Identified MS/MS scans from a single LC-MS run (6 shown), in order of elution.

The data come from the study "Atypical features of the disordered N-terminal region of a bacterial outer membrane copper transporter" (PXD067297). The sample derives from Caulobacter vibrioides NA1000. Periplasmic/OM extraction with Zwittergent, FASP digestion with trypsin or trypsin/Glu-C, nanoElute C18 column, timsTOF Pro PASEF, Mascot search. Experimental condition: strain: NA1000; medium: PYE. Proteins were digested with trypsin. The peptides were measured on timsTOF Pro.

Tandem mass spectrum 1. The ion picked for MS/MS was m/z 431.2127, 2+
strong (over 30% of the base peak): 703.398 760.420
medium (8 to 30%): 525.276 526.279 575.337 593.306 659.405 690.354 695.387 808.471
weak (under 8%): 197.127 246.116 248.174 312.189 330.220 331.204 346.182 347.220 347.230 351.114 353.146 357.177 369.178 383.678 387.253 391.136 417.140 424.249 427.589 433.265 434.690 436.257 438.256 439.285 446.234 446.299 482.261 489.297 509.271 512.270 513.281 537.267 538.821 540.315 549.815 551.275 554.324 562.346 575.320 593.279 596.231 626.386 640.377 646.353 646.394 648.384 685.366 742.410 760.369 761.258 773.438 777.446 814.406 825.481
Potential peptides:
* GNPFVGDR (confidence 0.90)
Elemental formula: C37H56N12O12
Source protein: Zn-dependent hydrolase, glyoxalase II family (CCNA_01241, A0A0H3C7G9)
Taxon: Caulobacter vibrioides
Measured neutral mass: 860.411 Da
Annotation:
446.234	y4
593.306	y5
690.354	y6

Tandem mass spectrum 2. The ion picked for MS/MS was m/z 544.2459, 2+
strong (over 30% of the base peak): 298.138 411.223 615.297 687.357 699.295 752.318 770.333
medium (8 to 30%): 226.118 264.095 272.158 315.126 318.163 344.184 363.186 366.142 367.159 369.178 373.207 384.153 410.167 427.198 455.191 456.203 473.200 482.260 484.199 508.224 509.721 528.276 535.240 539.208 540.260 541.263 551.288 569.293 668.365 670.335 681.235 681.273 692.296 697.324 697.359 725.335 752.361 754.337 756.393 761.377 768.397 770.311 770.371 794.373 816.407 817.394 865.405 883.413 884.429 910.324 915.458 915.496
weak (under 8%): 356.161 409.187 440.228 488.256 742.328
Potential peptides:
* ADGASAPEAIEG (confidence 0.90)
Elemental formula: C44H70N12O20
Source protein: Small ribosomal subunit protein uS5 (rpsE, B8H4F1)
Taxon: Caulobacter vibrioides
Measured neutral mass: 1086.477 Da
Annotation:
318.163	y3
615.297	y6
315.126	b4
473.200	b6
699.295	b8
770.333	b9
883.413	b10
384.153	b5-H2O
455.191	b6-H2O
681.273	b8-H2O
752.318	b9-H2O
865.405	b10-H2O
535.240	precursor-H2O++
298.138	internal APE
369.178	internal APEA
411.223	internal PEAI

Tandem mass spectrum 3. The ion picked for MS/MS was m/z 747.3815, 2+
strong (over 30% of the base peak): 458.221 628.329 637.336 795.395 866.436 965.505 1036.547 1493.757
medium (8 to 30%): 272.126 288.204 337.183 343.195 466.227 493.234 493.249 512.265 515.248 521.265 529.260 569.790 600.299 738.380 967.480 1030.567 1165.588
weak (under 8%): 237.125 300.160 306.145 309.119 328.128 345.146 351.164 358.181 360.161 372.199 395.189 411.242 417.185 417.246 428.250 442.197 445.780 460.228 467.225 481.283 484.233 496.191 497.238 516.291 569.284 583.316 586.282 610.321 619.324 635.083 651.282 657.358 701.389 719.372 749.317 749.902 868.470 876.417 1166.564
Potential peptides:
* LGSAEAVAGTGYELR (confidence 0.99)
Elemental formula: C64H104N18O23
Source protein: Inositol ABC transport system, permease protein IatP (iatP, A0A0H3C5V7)
Taxon: Caulobacter vibrioides
Measured neutral mass: 1492.748 Da
Annotation:
288.204	y2
417.246	y3
637.336	y5
738.380	y6
795.395	y7
866.436	y8
965.505	y9
1036.547	y10
1165.588	y11
458.221	b5
529.260	b6
628.329	b7
619.324	y5-H2O
610.321	b7-H2O
1493.757	precursor
272.126	internal AEA

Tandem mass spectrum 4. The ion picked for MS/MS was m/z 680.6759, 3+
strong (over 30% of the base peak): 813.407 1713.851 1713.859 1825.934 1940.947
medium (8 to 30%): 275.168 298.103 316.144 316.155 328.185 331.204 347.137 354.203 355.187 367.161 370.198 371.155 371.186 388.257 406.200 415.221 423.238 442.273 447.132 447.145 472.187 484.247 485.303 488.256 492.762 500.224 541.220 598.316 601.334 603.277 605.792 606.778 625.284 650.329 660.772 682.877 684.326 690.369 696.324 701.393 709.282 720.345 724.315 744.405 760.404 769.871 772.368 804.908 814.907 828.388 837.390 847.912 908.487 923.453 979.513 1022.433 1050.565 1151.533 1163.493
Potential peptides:
* VDLSSAELHAANMAGANLQK (confidence 0.90)
Elemental formula: C85H142N26O30S
Source protein: Pentapeptide repeats containing protein (CCNA_01968, A0A0H3CAS8)
Taxon: Caulobacter vibrioides
Measured neutral mass: 2039.006 Da
Annotation:
275.168	y2
388.257	y3
701.393	y7
813.407	y16++
1825.934	y18
1940.947	y19
328.185	b3
415.221	b4
769.871	b16++
804.908	y16-NH3++
847.912	y17-H2O++
484.247	b5-H2O
684.326	b7-H2O

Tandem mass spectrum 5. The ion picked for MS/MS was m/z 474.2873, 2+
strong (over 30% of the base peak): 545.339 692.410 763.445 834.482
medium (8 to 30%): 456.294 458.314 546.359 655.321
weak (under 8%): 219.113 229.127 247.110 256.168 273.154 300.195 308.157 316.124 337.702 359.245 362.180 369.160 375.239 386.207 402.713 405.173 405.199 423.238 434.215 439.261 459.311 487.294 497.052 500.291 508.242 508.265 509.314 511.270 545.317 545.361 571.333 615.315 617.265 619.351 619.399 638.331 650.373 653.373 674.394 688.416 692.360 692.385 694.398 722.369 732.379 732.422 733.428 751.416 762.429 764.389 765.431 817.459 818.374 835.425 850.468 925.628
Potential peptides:
* LAAFSVLAR (confidence 0.99)
Elemental formula: C44H74N12O11
Source protein: Uncharacterized protein (CCNA_00420, A0A0H3C3P2)
Taxon: Caulobacter vibrioides
Measured neutral mass: 946.560 Da
Annotation:
359.245	y3
458.314	y4
545.339	y5
692.410	y6
763.445	y7
834.482	y8
256.168	b3
229.127	y2-NH3
674.394	y6-H2O
337.702	y6-H2O++
817.459	y8-NH3
571.333	b6-H2O
219.113	internal AF

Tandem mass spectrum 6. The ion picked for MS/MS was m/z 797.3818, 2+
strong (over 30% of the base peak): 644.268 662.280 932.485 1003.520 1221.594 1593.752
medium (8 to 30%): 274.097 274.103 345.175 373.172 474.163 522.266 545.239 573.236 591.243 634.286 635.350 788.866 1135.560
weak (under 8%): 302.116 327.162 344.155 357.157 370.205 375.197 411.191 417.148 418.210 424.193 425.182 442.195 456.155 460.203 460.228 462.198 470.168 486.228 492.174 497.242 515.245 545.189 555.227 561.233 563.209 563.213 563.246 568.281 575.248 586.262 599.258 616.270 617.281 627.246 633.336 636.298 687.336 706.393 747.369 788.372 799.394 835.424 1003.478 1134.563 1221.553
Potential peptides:
* TDGVSMAPEAIFEAR (confidence 0.99)
Elemental formula: C68H108N18O24S
Source protein: DNA topoisomerase 1 (topA, A0A0H3CA12)
Taxon: Caulobacter vibrioides
Measured neutral mass: 1592.749 Da
Annotation:
375.197	y3
522.266	y4
635.350	y5
706.393	y6
835.424	y7
932.485	y8
1003.520	y9
1134.563	y10
1221.594	y11
274.103	b3
373.172	b4
460.203	b5
591.243	b6
662.280	b7
442.195	b5-H2O
573.236	b6-H2O
644.268	b7-H2O
345.175	a4
563.246	a6
634.286	a7
788.372	precursor-H2O++
788.866	precursor-NH3++
1593.752	precursor
687.336	internal PEAIFE